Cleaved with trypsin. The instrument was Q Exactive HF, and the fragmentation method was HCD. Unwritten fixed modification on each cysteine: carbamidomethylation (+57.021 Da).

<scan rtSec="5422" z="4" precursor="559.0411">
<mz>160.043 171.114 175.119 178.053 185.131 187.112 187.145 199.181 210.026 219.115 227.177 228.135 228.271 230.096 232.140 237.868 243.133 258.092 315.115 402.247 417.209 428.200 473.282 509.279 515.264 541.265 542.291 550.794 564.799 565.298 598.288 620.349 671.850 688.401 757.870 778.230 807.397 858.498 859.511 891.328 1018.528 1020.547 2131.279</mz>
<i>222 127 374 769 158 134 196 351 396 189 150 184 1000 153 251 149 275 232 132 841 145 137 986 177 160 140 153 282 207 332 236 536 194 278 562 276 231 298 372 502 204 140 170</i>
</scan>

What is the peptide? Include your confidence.
LELNHDHLGVVDGDVFAGLGR
Match confidence: near certain
Next best: none close

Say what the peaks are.
y1 175.119 | y2 232.140 | y4 402.247 | y5 473.282 | y6 620.349 | b2 243.133 | b9(2+) 515.264 | b10(2+) 564.799 | b12(2+) 671.850 | b14(2+) 757.870 | b15(2+) 807.397 | internal GLG 228.135

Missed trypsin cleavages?
None were missed.

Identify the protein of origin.
Platelet glycoprotein V (LOC112467774, A0A6J1RDK8, Temnothorax curvispinosus), residues 131 to 151.

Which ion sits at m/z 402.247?
m/z 402.247 = y4; the last 4 residues (GLGR), charge 1+.

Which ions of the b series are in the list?
b2, b9, b10, b12, b14 and b15.